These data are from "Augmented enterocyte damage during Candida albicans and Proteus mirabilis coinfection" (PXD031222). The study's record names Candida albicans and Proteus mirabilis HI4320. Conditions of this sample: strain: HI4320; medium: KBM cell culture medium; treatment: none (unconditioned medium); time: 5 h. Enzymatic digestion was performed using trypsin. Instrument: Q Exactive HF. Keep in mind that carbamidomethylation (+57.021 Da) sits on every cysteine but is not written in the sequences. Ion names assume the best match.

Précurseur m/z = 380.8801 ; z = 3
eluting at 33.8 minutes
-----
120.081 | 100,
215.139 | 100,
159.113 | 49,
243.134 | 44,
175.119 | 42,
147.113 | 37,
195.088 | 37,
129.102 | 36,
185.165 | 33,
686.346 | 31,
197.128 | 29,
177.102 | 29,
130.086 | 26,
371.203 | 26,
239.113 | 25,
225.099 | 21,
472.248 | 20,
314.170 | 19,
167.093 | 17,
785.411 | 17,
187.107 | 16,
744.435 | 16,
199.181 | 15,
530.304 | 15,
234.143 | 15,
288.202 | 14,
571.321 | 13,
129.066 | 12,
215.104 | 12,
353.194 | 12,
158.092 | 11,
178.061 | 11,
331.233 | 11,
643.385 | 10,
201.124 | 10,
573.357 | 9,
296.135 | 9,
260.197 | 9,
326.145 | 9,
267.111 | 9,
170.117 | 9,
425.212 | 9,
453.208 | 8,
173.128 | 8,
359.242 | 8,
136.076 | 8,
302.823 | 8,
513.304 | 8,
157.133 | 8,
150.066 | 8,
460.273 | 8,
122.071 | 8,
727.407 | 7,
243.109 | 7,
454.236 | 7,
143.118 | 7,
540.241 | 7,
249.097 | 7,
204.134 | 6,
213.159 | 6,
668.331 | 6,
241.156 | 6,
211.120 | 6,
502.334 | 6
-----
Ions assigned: 147.113: y1 | 234.143: y2 | 371.203: y3 | 472.248: y4 | 571.321: y5 | 686.346: y6 | 785.411: y7 | 243.134: b2 | 129.102: y1-H2O | 130.086: y1-NH3 | 353.194: y3-H2O | 177.102: y3-H2O 2+ | 454.236: y4-H2O | 668.331: y6-H2O | 215.139: a2 | 314.170: int. VDV | 326.145: int. THS | 425.212: int. VTHS | 453.208: int. DVTH
Peptide candidates:
#1 IEIVDVTHSK: high, 99%
Modified residues: none | Molecular formula: C50H85N13O17 | Monoisotopic mass: 1139.6186 Da | Mass error: -0.1 ppm | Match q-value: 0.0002 | Protein: NADH-quinone oxidoreductase subunit E (nuoE, B4EZC7) | Protein positions: 14-23 | Protein's organism: Proteus mirabilis | Observed mass: 1139.618 Da
Likely interfering peptide: GFGHTLGNALR, 3+, precursor 381.54. Ions: 175.119: y1 | 288.202: y2 | 359.242: y3 | 530.304: y5 | 643.385: y6 | 744.435: y7